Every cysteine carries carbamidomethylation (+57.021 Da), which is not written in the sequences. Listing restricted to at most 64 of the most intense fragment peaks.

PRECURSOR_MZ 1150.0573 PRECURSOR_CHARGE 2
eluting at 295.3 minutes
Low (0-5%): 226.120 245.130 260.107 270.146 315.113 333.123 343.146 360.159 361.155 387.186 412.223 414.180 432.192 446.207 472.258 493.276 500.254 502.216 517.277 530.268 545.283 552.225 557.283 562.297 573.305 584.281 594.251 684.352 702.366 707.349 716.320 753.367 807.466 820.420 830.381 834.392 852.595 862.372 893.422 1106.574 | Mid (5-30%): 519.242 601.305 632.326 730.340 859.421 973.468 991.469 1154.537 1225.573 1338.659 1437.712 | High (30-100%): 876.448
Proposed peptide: VCTALGMEVLAYDPFINEEK
Confidence: 99%
Molecular formula: C102H159N23O33S2; Theoretical neutral mass: 2298.0912 Da; Precursor error: +3.8 ppm; Share of listed intensity explained: 77%; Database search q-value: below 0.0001
Labelled peaks:
y4 519.242
y5 632.326
y7 876.448
y8 991.469
y9 1154.537
y10 1225.573
y11 1338.659
b2 260.107
b3 361.155
b4 432.192
y3-18 387.186
y4-17 502.216
y7-17 859.421
y8-18 973.468
b3-18 343.146
b4-18 414.180
b6-18 584.281
int. PF 245.130
int. CTA-18 315.113
int. CTA 333.123
int. MEV 360.159
int. CTAL 446.207
int. PFIN 472.258
int. PFINEE 730.340

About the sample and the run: Organisms in this study: Homo sapiens and Toxoplasma gondii RH. Experimental condition: strain: RH AP2XII-1 mAID / AP2XI-2 mAID; material: infected human foreskin fibroblast cells; genotype: AP2XII-1 and AP2XI-2 conditional double knockdown (auxin-inducible degron); treatment: indole-3-acetic acid (AP2 depletion); time: 48 h; medium: DMEM with 10% fetal bovine serum. Proteins were cut into peptides with trypsin. Mass spectrometer used: Q Exactive HF.